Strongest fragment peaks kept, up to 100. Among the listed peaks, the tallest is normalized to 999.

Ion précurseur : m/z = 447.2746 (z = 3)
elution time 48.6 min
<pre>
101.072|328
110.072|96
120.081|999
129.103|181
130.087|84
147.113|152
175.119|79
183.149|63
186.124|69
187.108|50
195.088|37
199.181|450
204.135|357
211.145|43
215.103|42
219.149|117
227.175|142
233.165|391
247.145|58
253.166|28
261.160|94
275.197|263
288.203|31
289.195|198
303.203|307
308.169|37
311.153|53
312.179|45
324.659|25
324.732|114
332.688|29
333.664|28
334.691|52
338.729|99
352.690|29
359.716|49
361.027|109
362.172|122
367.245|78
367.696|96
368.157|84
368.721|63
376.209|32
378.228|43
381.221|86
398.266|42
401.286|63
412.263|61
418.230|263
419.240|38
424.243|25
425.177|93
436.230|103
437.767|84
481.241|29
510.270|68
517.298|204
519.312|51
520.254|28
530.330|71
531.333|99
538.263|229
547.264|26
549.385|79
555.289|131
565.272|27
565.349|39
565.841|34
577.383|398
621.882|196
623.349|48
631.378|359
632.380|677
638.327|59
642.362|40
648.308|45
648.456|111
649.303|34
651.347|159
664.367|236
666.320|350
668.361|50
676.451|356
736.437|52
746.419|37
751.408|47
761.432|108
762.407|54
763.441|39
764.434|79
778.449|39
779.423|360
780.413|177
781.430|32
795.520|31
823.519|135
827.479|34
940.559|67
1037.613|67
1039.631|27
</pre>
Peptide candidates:
* PLRPLVFVDVGK - 99%
Mods: none | Formula: C64H106N16O15 | Matched intensity: 42% | Backbone bonds with an ion: 10 of 11 | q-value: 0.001 | Protein match: RES domain-containing protein (GPY51_05415, A0A6L9JKU7) | Location: 111-122 | Neutral mass: 1338.802 Da | Stretches of unproven order: P4-L5
Peak annotations: 147.113 y1, 204.135 y2, 303.203 y3, 418.230 y4, 517.298 y5, 664.367 y6, 332.688 y6^2, 763.441 y7, 621.882 y11^2, 211.145 b2, 367.245 b3, 577.383 b5, 289.195 b5^2, 676.451 b6, 338.729 b6^2, 823.519 b7, 412.263 b7^2, 1037.613 b9, 519.312 b9^2, 129.103 y1-18, 130.087 y1-17, 186.124 y2-18, 187.108 y2-17, 175.119 b3-18^2, 183.149 a2, 549.385 a5, 648.456 a6, 795.520 a7, 362.172 FVD internal, 120.081 imm(F), 419.240 y4 M+1

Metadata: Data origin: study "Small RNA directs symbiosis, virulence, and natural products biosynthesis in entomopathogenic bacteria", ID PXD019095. Origin (species): Photorhabdus laumondii. The protease here was trypsin. Instrument used: Q Exactive.